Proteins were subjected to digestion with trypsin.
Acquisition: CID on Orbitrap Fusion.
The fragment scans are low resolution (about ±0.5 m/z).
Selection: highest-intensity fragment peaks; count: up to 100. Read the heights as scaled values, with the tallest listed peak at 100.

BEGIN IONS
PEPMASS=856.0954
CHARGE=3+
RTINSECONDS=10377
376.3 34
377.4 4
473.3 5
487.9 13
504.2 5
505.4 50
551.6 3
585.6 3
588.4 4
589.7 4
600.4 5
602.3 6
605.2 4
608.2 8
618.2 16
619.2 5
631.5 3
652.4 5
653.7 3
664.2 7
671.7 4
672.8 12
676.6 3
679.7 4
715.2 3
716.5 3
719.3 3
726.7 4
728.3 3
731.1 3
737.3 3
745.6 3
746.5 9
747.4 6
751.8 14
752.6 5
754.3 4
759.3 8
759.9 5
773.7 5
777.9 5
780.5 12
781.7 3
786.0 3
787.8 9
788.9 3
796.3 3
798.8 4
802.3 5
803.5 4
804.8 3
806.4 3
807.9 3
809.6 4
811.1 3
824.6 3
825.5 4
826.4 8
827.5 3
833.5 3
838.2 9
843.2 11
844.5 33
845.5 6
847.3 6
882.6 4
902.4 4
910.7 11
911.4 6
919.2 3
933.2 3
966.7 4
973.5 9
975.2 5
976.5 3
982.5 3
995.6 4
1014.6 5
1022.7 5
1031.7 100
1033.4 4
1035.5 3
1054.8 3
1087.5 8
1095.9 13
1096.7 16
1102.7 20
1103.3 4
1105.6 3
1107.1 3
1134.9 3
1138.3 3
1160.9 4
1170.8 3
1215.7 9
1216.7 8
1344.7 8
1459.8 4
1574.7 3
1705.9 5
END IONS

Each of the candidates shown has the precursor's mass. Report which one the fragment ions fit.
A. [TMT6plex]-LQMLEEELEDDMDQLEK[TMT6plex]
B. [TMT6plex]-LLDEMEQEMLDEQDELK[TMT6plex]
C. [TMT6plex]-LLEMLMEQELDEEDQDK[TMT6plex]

Option A. Matching the b and y ions to the spectrum gives 17 for A, 5 for B and 8 for C.

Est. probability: 0.99
Labelled peaks:
376.3  y1
505.4  y2
618.2  y3
746.5  y4
676.6  y9(2+)
602.3  b3
844.5  b5
973.5  b6
1102.7  b7
1215.7  b8
1344.7  b9
672.8  b9(2+)
1459.8  b10
1574.7  b11
787.8  b11(2+)
910.7  b13(2+)
1031.7  b15(2+)
1095.9  b16(2+)
377.4  y1 iso1
619.2  y3 iso1
845.5  b5 iso1
1216.7  b8 iso1